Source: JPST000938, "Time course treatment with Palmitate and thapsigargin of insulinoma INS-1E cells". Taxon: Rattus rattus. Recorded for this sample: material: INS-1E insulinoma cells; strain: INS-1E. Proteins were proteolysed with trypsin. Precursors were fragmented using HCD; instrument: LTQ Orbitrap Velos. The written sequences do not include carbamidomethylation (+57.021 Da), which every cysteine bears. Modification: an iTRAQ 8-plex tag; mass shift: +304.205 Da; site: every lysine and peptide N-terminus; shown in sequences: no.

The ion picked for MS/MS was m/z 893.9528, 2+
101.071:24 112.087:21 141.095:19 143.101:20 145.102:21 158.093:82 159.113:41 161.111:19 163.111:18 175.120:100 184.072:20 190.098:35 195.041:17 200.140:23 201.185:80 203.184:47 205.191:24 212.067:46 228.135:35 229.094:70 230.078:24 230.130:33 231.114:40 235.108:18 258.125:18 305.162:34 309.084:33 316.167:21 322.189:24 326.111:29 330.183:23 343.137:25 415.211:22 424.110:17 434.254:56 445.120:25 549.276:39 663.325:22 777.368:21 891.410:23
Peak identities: 175.120 (y1) | 322.189 (y2) | 434.254 (b1) | 549.276 (b2) | 663.325 (b3) | 777.368 (b4) | 891.410 (b5) | 158.093 (y1-NH3) | 305.162 (y2-NH3) | 343.137 (int. NNN) | 101.071 (immonium Q) | 112.087 (immonium R-NH3)
Candidate peptides: {"EDNNNLFSVQFR": "confident"}
Modifications: only the fixed ones
Elemental formula: C71[13C]7H119N22[15N]O25
Precursor error: -2.4 ppm
Bonds covered: 7 of 11
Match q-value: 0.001
Order taken from the database: L6-Q10